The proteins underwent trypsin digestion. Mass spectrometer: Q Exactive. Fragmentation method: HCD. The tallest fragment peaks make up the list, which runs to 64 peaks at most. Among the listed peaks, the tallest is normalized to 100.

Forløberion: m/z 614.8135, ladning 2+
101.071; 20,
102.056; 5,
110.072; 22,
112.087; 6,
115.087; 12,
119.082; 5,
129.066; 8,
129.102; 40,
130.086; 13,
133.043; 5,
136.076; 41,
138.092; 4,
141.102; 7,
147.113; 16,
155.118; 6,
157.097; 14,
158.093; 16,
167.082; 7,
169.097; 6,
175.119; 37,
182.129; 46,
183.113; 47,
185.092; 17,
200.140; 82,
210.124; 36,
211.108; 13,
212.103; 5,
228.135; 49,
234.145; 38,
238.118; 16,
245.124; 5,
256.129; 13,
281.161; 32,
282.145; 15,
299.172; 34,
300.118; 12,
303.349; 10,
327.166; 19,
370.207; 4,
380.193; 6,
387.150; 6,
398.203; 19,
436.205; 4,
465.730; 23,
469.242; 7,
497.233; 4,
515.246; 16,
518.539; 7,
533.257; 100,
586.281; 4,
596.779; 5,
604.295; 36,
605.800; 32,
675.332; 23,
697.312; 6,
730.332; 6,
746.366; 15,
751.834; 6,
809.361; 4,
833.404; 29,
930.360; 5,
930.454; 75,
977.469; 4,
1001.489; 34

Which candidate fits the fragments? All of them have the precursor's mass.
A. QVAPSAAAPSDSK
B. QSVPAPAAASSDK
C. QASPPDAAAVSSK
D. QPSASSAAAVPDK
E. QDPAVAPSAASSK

The peptide is QVAPSAAAPSDSK (A). Matched b and y ions by option: 13 for A, 3 for B, 2 for C, 1 for D and 2 for E.

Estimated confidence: very strong
Assignments: a_1+ 101.071; y_1-H2O+ 129.102; y_1-NH3+ 130.086; internal-AP-CO 141.102; y_1+ 147.113; internal-PS-CO 157.097; internal-PS-H2O 167.082; internal-AP 169.097; internal-PS 185.092; a_2+ 200.140; b_2-H2O+ 210.124; b_2-NH3+ 211.108; b_2+ 228.135; y_2+ 234.145; internal-APS-H2O 238.118; internal-APS 256.129; b_3-H2O+ 281.161; b_3-NH3+ 282.145; b_3+ 299.172; internal-PSD 300.118; internal-APSA 327.166; internal-PSDS 387.150; internal-PSAAA 398.203; y_4+ 436.205; y_10++ 465.730; y_5-H2O+ 515.246; y_5+ 533.257; y_6-H2O+ 586.281; y_6+ 604.295; y_7+ 675.332; y_8+ 746.366; y_9+ 833.404; y_10+ 930.454; b_11-H2O+ 977.469; y_11+ 1001.489